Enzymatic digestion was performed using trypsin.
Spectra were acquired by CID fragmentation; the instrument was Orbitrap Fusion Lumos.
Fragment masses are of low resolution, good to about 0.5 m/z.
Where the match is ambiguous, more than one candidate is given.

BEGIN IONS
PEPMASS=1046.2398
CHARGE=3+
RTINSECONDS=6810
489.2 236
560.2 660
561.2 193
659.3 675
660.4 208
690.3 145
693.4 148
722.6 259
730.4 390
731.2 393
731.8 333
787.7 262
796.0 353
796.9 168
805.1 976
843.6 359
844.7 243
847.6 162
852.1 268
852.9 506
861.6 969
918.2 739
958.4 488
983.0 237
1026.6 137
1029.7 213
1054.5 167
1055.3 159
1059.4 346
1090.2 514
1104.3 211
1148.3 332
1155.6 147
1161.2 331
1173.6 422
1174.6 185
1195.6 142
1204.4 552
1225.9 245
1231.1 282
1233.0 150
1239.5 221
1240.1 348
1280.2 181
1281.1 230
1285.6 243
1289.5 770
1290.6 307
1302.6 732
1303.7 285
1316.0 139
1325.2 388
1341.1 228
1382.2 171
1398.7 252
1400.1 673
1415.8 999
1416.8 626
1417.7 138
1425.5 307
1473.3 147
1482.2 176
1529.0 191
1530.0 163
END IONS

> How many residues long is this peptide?
Peptide length = 25 residues.

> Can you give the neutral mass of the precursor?
3135.698 Da, calculated as (m/z − 1.00728) × 3.

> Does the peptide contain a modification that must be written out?
Yes. What should be reported: a TMTpro tag on K10.

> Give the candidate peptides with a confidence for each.
ITELTEENVK(tmtpro)FIIENTDLAVANSIR
Confidence: 0.99

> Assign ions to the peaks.
y4 = 489.2, y5 = 560.2, y6 = 659.3, y7 = 730.4, y8 = 843.6, y9 = 958.4, y10 = 1059.4, y11 = 1173.6, y12 = 1302.6, y13 = 1415.8, y14 = 1529.0, y16(2+) = 1054.5, y17(2+) = 1104.3, y18(2+) = 1161.2, y19(2+) = 1225.9, y21(2+) = 1341.1, b11(2+) = 805.1, b12(2+) = 861.6, b13(2+) = 918.2, b14(2+) = 983.0, b16(2+) = 1090.2, b18(2+) = 1204.4, b19(2+) = 1240.1, b20(2+) = 1289.5, b21(2+) = 1325.2, b22(2+) = 1382.2, b23(2+) = 1425.5, b24(2+) = 1482.2, y11-18 = 1155.6, y13-17 = 1398.7, b20-18(2+) = 1280.2, y5 iso1 = 561.2, y6 iso1 = 660.4, y8 iso1 = 844.7, y11 iso1 = 1174.6, y12 iso1 = 1303.7, y13 iso1 = 1416.8, y14 iso1 = 1530.0

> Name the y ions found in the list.
y4, y5, y6, y7, y8, y9, y10, y11, y12, y13, y14, y16, y17, y18, y19 and y21.

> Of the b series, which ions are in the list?
b11, b12, b13, b14, b16, b18, b19, b20, b21, b22, b23 and b24.